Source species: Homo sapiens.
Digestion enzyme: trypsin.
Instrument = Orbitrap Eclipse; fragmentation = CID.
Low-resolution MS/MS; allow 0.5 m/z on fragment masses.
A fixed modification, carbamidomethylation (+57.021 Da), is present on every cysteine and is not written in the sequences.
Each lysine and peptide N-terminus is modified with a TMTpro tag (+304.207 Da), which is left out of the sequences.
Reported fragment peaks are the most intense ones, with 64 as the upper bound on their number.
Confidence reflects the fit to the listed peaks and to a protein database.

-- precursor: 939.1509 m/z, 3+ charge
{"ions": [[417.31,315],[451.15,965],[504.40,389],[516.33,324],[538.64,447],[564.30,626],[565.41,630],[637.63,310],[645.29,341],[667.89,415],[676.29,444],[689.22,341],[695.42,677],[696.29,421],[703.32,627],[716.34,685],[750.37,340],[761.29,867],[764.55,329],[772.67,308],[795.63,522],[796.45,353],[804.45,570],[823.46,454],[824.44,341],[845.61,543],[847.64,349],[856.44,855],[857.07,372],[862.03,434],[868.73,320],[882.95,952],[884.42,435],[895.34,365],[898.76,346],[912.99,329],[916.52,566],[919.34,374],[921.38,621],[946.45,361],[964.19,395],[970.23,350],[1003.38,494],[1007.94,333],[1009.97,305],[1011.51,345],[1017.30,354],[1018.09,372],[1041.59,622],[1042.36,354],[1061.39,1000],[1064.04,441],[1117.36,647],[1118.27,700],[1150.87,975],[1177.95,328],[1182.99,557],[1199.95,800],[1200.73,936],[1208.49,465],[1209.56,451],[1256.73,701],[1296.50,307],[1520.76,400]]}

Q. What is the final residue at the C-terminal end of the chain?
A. R = arginine.

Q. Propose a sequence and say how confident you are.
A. EEIFGPVMSILSFDTEAEVLER (very strong, 99%)

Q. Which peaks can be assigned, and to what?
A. 417.31 y3, 516.33 y4, 645.29 y5, 676.29 b3, 716.34 y6, 761.29 y13 2+ or b11 2+, 804.45 b12 2+, 823.46 b4, 845.61 y7, 946.45 y8, 1061.39 y9, 1150.87 b18 2+, 1199.95 b19 2+, 1208.49 y10, 1256.73 b20 2+, 1520.76 b11